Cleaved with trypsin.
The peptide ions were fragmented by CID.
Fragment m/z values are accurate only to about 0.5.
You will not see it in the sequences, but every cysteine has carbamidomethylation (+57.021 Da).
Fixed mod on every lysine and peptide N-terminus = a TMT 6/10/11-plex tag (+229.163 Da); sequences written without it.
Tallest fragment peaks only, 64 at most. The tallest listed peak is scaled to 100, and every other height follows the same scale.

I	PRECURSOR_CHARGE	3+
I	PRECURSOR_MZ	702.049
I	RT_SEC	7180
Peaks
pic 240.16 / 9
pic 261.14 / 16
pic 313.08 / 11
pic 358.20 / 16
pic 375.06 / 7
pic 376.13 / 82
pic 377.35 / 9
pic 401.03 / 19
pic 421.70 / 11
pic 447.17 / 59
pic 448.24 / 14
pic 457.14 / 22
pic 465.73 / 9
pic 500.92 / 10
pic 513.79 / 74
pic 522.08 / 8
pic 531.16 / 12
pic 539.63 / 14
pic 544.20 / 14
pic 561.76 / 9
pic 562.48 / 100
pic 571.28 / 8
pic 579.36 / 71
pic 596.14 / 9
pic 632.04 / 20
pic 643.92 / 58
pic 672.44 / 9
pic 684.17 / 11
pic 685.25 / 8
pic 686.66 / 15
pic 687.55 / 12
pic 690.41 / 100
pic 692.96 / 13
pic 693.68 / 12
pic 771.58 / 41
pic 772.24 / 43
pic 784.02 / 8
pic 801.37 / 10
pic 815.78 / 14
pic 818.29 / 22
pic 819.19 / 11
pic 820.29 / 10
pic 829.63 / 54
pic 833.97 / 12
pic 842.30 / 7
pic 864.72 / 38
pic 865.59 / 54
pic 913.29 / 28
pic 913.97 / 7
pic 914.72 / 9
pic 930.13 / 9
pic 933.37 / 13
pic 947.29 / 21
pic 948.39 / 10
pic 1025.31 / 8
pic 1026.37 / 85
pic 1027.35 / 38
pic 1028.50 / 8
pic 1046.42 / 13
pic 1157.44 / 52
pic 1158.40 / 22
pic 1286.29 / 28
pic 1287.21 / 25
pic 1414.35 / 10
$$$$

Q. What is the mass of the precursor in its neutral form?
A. 2103.125 Da, which is the difference m/z − 1.00728 multiplied by 3.

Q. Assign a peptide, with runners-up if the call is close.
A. LLEQEALMEQQDAK
Confidence in the match: 0.99

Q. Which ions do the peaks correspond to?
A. {"376.13": "y1", "447.17": "y2", "448.24": "y2 iso1", "513.79": "b7++", "539.63": "y7++", "544.20": "y3-H2O", "562.48": "y3", "579.36": "b8++", "596.14": "y8++", "632.04": "y9++", "643.92": "b9++", "690.41": "y4", "772.24": "b11++", "815.78": "y12-H2O++", "818.29": "y5", "819.19": "y5 iso1", "829.63": "b12++", "842.30": "b5", "864.72": "b13++", "913.29": "b6", "947.29": "y6", "948.39": "y6 iso1", "1026.37": "b7", "1027.35": "b7 iso1", "1157.44": "b8", "1158.40": "b8 iso1"}

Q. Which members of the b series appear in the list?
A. b5, b6, b7, b8, b9, b11, b12 and b13.

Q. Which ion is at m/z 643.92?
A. The peak at m/z 643.92 is b9++: the first 9 residues (LLEQEALME), charge 2+.